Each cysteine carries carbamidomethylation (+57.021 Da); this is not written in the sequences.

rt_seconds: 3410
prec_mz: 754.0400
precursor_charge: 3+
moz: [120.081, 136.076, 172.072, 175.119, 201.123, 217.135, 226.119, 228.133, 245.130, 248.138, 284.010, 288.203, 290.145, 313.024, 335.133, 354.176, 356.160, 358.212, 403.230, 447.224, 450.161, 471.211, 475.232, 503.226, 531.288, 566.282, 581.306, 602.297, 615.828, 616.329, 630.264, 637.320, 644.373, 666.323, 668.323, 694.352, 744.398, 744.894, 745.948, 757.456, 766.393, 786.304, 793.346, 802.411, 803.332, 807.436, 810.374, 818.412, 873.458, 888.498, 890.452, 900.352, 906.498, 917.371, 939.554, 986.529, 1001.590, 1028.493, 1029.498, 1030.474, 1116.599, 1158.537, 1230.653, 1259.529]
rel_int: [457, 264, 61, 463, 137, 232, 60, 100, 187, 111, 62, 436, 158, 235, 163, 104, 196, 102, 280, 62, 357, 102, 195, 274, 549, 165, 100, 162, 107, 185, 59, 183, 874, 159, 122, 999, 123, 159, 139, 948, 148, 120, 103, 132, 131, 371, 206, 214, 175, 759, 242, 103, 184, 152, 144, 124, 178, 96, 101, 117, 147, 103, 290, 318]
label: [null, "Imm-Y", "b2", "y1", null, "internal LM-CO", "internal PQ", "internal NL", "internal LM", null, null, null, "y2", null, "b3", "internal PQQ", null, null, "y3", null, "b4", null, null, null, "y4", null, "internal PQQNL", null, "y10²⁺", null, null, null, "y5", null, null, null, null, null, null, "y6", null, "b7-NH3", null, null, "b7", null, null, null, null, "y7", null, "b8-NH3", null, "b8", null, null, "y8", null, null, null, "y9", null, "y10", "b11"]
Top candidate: NGYDPQQNLNDLMLLQLDR
Match probability: 99%
Theoretical neutral mass: 2259.0954 Da
Explained intensity: 50%
Bond coverage: 15 of 18
Protein match: Azurocidin (AZU1, P20160)
Position in protein: 105-123
Organism: Homo sapiens

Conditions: The sample material stems from Homo sapiens. Method used for fragmentation: HCD.